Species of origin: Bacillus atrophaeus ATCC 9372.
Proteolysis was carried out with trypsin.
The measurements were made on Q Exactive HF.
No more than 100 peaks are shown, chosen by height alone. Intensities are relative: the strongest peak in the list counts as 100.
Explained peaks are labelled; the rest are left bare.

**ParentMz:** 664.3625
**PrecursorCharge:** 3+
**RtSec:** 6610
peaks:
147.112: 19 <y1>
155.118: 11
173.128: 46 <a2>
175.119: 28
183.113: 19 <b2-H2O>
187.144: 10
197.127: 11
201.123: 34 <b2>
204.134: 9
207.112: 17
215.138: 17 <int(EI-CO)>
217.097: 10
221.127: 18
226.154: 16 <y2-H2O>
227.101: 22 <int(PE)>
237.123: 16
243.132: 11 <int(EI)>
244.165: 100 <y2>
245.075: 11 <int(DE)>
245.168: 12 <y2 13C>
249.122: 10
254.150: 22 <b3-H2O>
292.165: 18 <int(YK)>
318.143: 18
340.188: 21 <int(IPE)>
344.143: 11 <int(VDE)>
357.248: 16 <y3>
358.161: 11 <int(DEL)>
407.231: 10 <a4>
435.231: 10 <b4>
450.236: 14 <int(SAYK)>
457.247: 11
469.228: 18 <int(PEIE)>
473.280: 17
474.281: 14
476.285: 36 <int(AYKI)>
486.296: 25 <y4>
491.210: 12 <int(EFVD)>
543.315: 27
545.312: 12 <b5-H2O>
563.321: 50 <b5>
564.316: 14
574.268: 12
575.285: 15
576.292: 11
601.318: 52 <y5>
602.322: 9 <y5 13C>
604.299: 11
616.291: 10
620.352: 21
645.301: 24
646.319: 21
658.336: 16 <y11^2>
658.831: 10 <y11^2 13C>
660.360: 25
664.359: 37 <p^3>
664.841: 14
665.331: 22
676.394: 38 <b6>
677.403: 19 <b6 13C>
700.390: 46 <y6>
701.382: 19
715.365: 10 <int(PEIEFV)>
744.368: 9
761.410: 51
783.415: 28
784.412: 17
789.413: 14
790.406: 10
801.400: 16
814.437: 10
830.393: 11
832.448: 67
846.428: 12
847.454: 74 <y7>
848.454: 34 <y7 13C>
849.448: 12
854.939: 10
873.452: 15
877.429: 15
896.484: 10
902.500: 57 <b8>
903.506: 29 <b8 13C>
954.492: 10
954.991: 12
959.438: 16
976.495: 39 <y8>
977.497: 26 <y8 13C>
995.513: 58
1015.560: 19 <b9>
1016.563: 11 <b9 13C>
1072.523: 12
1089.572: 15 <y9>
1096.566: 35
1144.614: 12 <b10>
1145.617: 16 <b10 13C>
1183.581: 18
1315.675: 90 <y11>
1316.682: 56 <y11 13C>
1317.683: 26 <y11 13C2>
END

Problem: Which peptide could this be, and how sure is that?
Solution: LSAYKIPEIEFVDELPK
Reliability: confident

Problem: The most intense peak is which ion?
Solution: m/z 244.165 = y2; the last 2 residues (PK), charge 1+.

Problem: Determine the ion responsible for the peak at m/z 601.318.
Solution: What appears at m/z 601.318 is y5, namely the last 5 residues (DELPK), charge 1+.

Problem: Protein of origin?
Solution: Acyl-CoA ligase (BATR1942_20805, A0ABM5M4F2), residues 469 to 485.

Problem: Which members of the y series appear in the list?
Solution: y1, y2, y3, y4, y5, y6, y7, y8, y9 and y11.